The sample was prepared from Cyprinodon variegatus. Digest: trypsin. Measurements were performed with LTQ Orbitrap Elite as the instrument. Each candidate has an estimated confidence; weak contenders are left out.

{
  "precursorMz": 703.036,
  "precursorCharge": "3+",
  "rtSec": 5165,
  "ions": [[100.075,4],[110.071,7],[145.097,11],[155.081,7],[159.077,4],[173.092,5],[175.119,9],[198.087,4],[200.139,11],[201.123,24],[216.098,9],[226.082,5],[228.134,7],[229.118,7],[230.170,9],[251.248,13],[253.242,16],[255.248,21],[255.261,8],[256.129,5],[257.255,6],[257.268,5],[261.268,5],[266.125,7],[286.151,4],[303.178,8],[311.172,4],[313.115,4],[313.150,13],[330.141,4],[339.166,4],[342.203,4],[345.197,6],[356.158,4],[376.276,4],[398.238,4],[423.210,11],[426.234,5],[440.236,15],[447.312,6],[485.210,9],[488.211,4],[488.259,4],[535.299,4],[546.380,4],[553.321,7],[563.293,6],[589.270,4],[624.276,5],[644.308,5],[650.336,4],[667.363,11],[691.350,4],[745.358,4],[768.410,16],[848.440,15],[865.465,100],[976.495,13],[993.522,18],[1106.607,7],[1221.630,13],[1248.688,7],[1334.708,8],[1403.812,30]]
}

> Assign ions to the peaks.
{"y1": 175.119, "y2": 303.178, "y3": 440.236, "y4": 553.321, "y5": 667.363, "y6": 768.410, "y7": 865.465, "y8": 993.522, "y9": 1106.607, "y10": 1221.630, "y11": 1334.708, "b2": 173.092, "y2-NH3": 286.151, "y3-NH3": 423.210, "y5-NH3": 650.336, "y7-NH3": 848.440, "y8-NH3": 976.495, "y8-H2O 2+": 488.259, "b2-H2O": 155.081, "b3-H2O": 256.129, "b4-H2O": 313.150, "a2": 145.097, "internal-TG": 159.077, "internal-SQ-H2O": 198.087, "internal-NI-CO": 200.139, "internal-LD-CO": 201.123, "internal-SQ": 216.098, "internal-NI": 228.134, "internal-LD": 229.118, "internal-HQ": 266.125, "internal-SQN": 330.141, "internal-ILD": 342.203, "internal-PTNI": 426.234, "internal-PTNIH": 563.293, "internal-PTNIHQ": 691.350, "Imm-H": 110.071}

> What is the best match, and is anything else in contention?
ATTGSQNILDIQPTNIHQR, 0.99

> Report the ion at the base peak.
Peak m/z 865.465 -> y7: the last 7 residues (PTNIHQR), charge 1+.

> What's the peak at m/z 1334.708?
m/z 1334.708 is labelled y11, which refers to the last 11 residues (LDIQPTNIHQR), charge 1+.